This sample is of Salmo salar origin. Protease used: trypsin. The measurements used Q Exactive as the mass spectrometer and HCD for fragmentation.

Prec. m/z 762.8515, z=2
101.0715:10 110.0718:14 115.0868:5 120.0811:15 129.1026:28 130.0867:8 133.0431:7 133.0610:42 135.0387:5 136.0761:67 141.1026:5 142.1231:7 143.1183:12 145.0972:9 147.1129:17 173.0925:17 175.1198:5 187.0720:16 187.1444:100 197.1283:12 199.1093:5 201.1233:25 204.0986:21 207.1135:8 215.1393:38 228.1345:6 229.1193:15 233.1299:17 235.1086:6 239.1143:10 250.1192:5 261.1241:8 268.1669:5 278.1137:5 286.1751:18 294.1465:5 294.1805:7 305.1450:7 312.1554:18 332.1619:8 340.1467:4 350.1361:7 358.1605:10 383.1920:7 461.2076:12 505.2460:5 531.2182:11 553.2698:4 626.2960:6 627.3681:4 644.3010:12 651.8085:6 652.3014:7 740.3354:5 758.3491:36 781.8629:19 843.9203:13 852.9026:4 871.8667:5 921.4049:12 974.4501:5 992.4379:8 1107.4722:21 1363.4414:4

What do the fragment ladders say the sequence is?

Neutral precursor mass: 1523.688 Da, from m/z 762.8515 at charge 2+.

y series, reading in from the C-terminus, initial value water plus a proton (19.018):
y1 133.0610: +114.0432 = N
y2 204.0986: +71.0376 = A
y3 305.1450: +101.0464 = T
Remainder from the last y ion to MH+: 1219.55 = a gap, left open

b ladder (N-terminus first), start = proton (1.007):
b2 239.1143: +238.1070 = a gap that may be H + T (this step gives no order)
b4 531.2182: +292.1039 = a gap that may be E + Y (this step gives no order)
b5 644.3010: +113.0828 = L/I
b6 758.3491: +114.0481 = N
b7 921.4049: +163.0558 = Y
b8 992.4379: +71.0330 = A
b9 1107.4722: +115.0343 = D

Between the cleavages of b 1107.4722 and y 305.1450, by the precursor mass: 113.09 = L/I

Sequence with mass gaps: [gap 238.1070][gap 292.1039]LNYADLTAN. L = Leu or Ile.

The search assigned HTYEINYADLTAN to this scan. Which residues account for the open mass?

The gap of 238.1070 is HT, calculated 238.107.
The gap of 292.1039 is YE, calculated 292.106.
The peptide's calculated mass is 1523.689 Da.

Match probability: 99%
Identified fragments: 133.0610: y1, 204.0986: y2, 305.1450: y3, 239.1143: b2, 531.2182: b4, 644.3010: b5, 758.3491: b6, 921.4049: b7, 461.2076: b7^2, 992.4379: b8, 1107.4722: b9, 187.0720: y2-17, 626.2960: b5-18, 740.3354: b6-18, 974.4501: b8-18, 652.3014: b11-18^2, 268.1669: internal-LTA-18, 286.1751: internal-LTA, 350.1361: internal-YAD, 110.0718: imm H, 136.0761: imm Y